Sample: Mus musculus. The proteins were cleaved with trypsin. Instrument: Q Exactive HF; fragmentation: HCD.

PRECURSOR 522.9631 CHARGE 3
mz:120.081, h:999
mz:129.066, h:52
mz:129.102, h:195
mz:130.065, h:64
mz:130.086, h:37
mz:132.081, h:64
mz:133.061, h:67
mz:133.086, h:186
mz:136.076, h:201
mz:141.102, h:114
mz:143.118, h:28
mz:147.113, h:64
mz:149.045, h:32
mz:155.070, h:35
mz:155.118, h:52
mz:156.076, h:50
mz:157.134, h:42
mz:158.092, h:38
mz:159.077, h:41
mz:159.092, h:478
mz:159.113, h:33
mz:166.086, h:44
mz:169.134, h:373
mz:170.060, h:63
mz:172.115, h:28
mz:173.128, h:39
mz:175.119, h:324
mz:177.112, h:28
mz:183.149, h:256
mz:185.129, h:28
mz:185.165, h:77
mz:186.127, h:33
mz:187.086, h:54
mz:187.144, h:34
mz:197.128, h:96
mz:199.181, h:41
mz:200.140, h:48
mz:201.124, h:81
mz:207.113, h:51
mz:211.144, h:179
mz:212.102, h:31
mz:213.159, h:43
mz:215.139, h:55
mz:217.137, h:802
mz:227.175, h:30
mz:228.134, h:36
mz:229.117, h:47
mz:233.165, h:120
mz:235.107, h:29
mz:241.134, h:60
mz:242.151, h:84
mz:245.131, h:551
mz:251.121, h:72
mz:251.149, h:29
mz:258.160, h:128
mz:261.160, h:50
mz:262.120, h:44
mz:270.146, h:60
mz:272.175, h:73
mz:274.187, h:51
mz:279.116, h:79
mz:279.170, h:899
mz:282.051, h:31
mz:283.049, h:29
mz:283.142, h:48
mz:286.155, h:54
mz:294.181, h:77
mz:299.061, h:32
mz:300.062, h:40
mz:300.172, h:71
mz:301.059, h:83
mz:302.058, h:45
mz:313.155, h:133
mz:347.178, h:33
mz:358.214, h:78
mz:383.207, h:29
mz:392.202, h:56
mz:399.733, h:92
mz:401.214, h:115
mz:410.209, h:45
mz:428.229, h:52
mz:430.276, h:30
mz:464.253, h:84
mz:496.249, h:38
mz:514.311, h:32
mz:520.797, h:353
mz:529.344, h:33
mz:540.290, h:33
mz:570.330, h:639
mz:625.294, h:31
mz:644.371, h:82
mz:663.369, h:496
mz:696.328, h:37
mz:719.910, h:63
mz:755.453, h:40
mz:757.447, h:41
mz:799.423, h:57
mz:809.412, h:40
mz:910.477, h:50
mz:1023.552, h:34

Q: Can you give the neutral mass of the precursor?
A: 1565.867 Da [(m/z − 1.00728) × 3].

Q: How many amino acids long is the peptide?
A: Length: 13 residues.

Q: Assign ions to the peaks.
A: 570.330 y(9)^2, 663.369 y(10)^2, 159.092 immonium W, 520.797 y(8)^2, 175.119 y(1), 401.214 y(3), 399.733 y(6)^2, 464.253 y(7)^2, 242.151 b(3), 719.910 y(11)^2, 286.155 y(2)-18, 129.066 b(2), 428.229 b(4), 910.477 y(7)-17, 158.092 y(1)-17, 1023.552 y(8)-17, 540.290 y(4)-17, 383.207 y(3)-18

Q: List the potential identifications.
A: GALWVLEQLRPER
Certainty: very strong
Not ruled out: none in contention

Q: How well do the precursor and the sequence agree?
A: Calculation gives m/z 522.9632, hence an error of -0.2 ppm.

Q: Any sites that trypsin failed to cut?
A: None.

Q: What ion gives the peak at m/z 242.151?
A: m/z 242.151, ion b(3), the first 3 residues (GAL), charge 1+.